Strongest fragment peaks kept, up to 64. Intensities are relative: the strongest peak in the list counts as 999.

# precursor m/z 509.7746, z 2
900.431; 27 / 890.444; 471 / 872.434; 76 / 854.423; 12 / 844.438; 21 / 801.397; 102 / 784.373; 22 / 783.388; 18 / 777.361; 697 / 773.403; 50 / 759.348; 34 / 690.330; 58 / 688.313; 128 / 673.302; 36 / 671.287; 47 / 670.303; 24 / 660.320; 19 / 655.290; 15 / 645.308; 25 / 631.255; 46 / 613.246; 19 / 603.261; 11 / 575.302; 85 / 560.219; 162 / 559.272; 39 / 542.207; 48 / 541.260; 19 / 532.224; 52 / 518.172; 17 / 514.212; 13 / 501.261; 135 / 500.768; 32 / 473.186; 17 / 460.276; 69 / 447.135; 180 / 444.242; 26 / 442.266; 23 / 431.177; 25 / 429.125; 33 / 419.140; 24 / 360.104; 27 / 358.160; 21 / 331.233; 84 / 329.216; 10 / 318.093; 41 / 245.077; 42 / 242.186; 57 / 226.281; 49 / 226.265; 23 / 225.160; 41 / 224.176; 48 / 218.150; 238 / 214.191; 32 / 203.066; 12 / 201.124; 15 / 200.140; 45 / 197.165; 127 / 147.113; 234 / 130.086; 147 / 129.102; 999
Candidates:
* KLSDDEIAK (99%)
Elemental formula: C43H75N11O17
Monoisotopic mass: 1017.5342 Da
Mass error: +0.4 ppm
Backbone bonds with an ion: 8 of 8
Taxon: Chlamydomonas reinhardtii
Precursor neutral mass: 1017.535 Da
Ion assignments:
y1 147.113
y2 218.150
y3 331.233
y4 460.276
y5 575.302
y6 690.330
y7 777.361
y8 890.444
b2 242.186
b3 329.216
b4 444.242
b5 559.272
b6 688.313
b7 801.397
b8 872.434
y1-H2O 129.102
y1-NH3 130.086
y2-H2O 200.140
y2-NH3 201.124
y4-H2O 442.266
y6-NH3 673.302
y7-H2O 759.348
b2-H2O 224.176
b2-NH3 225.160
b5-H2O 541.260
b6-H2O 670.303
b6-NH3 671.287
b7-H2O 783.388
b7-NH3 784.373
b8-H2O 854.423
a2 214.191
a6 660.320
a7 773.403
a8 844.438
parent-H2O^2 500.768
parent-NH3^2 501.261
SD internal 203.066
DE internal 245.077
SDD internal 318.093
DEI internal 358.160
DDE internal 360.104
LSDD internal 431.177
SDDE internal 447.135
DDEI internal 473.186

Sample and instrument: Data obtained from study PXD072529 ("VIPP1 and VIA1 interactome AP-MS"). The study's record names Synechocystis sp. PCC 6803 and Chlamydomonas reinhardtii. The study identifies interaction partners of the chloroplast protein VIA1 and the thylakoid remodelling factor VIPP1, using FLAG and anti-VIPP1 co-immunoprecipitation with mass spectrometry in Chlamydomonas reinhardtii under standard and high light, in wild type and via1 backgrounds, with bead-only or untagged controls. A FLAG IP of a tagged VIA1 ortholog in Synechocystis sp. PCC 6803 tests conservation. Digitonin lysis, anti-VIPP1 (Protein A Dynabeads) or anti-FLAG M2 immunoprecipitation, SDS-PAGE, in-gel reduction, alkylation and trypsin digestion; nano-LC C18 with Orbitrap Exploris 480 FAIMS DDA or Orbitrap Astral DIA. Sample details: extract: co-immunoprecipitation eluate, in-gel trypsin digest. enzyme=trypsin. Fragmentation used: HCD.